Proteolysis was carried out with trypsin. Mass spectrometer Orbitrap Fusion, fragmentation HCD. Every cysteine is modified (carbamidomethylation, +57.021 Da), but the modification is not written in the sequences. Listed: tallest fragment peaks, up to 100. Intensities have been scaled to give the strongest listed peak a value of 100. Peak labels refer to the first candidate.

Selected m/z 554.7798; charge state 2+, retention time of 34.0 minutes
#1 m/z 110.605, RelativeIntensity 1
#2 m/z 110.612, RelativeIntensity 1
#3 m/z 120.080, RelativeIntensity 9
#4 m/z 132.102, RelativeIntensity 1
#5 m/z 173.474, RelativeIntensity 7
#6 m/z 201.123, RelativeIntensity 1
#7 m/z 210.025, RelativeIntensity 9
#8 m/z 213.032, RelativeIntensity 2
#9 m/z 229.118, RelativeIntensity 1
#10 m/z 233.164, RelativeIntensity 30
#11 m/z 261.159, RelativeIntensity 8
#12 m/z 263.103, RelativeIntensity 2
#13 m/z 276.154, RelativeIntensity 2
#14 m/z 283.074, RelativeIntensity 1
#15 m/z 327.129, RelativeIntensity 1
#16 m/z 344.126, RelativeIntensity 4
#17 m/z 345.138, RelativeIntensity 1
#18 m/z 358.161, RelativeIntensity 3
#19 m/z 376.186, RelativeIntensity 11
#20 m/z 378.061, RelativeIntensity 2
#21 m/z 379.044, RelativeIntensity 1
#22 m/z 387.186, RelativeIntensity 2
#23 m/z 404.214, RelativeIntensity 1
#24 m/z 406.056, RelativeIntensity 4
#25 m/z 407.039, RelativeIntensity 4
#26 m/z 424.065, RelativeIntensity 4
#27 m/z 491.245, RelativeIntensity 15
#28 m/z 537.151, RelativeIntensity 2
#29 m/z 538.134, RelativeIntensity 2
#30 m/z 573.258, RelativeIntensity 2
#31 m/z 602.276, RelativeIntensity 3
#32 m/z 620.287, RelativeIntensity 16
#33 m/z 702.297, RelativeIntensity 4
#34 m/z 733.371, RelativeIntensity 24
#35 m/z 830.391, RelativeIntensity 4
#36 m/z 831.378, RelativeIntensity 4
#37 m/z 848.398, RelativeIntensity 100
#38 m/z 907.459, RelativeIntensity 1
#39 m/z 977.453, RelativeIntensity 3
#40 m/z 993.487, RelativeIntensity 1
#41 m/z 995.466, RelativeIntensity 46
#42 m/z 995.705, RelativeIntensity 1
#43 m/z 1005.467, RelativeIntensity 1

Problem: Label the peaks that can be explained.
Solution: y2 +EK 276.154 | y3 +Q 404.214 | y4 +S 491.245 | y5 +E 620.287 | y6 +L 733.371 | y7 +D 848.398 | y8 +F 995.466 | b2 +IF 261.159 | b3 +D 376.186 | y3-NH3 387.186 | y5-H2O 602.276 | y7-H2O 830.391 | y7-NH3 831.378 | y8-H2O 977.453 | a2 233.164 | internal DL-CO 201.123 | internal DL 229.118 | internal FD 263.103 | internal ESQ-H2O 327.129 | internal ESQ 345.138 | internal DLE 358.161 | imm(F) 120.080

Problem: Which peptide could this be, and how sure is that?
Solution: IFDLESQEK
Confidence in the match: secure